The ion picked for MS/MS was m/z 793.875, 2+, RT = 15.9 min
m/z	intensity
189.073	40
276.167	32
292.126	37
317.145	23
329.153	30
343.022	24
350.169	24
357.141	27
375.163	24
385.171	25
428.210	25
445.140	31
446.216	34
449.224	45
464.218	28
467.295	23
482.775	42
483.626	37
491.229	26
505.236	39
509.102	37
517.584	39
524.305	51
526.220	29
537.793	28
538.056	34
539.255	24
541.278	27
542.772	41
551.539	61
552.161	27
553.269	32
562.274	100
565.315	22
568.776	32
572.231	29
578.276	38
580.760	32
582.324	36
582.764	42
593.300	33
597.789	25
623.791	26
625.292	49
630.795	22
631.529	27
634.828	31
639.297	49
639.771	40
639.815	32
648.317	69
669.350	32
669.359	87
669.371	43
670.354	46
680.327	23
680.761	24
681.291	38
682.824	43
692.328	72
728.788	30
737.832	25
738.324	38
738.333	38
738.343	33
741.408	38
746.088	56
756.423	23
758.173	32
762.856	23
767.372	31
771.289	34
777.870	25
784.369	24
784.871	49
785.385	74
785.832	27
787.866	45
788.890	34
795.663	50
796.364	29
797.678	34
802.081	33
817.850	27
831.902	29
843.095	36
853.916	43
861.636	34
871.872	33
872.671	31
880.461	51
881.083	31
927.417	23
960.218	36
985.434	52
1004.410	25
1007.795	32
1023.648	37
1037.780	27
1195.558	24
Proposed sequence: LPQKDSPNQDATSW
Estimated probability: 0.98
PTMs: none
Calculated mass: 1585.7372 Da
Matched intensity: 18%
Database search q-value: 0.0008
Protein match: Fibroblast growth factor 21 (Fgf21, Q9JJN1)
Precursor neutral mass: 1585.735 Da
Labelled peaks: y2 = 292.126, y3-H2O = 375.163, y4 = 464.218, b4 = 467.295, b10-H2O²⁺ = 553.269, b10²⁺ = 562.274, b5 = 582.324, b11²⁺ = 597.789, b12-H2O²⁺ = 639.297, b12²⁺ = 648.317, b6 = 669.359, b13-H2O²⁺ = 682.824, p-H2O²⁺ = 784.871, b8 = 880.461

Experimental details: Origin (species): Mus musculus. Protease digestion: not performed. The instrument in this experiment was timsTOF HT.